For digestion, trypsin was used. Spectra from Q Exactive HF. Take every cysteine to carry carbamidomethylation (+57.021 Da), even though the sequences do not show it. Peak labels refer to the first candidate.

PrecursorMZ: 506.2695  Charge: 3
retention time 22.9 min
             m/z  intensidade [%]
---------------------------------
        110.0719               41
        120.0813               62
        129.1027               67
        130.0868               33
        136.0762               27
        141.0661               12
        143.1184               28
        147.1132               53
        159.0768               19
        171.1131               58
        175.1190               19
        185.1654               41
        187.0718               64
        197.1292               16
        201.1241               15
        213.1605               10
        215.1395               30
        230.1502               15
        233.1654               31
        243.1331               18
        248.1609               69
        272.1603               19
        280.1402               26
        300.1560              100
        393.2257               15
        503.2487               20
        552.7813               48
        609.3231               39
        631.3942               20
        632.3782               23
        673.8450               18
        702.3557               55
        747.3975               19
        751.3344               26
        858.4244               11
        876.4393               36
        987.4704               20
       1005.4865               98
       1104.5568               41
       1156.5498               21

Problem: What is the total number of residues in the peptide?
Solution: Peptide length = 13 residues.

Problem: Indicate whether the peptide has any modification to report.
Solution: No, none.

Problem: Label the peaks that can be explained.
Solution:
b3 300.1560
y8 1005.4865
y2 248.1609
y1-H2O 129.1027
int. GE 187.0718
b2 171.1131
y12 2+ 702.3557
y1 147.1132
y9 2+ 552.7813
y9 1104.5568
int. LV-CO 185.1654
y10 2+ 609.3231
y7 876.4393
y1-NH3 130.0868
int. EL-CO 215.1395
a2 143.1184
y5 632.3782
y8 2+ 503.2487
y8-H2O 987.4704
int. GE-CO 159.0768
a3 272.1603
y6 747.3975
int. EL 243.1331
y11 2+ 673.8450
y2-H2O 230.1502
int. LV 213.1605

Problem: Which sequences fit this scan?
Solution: IGELVEEDRVETK, 99%

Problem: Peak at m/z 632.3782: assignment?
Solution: The ion y5 gives the peak at m/z 632.3782; it corresponds to the last 5 residues (RVETK), charge 1+.

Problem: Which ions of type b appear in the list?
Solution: b2 and b3.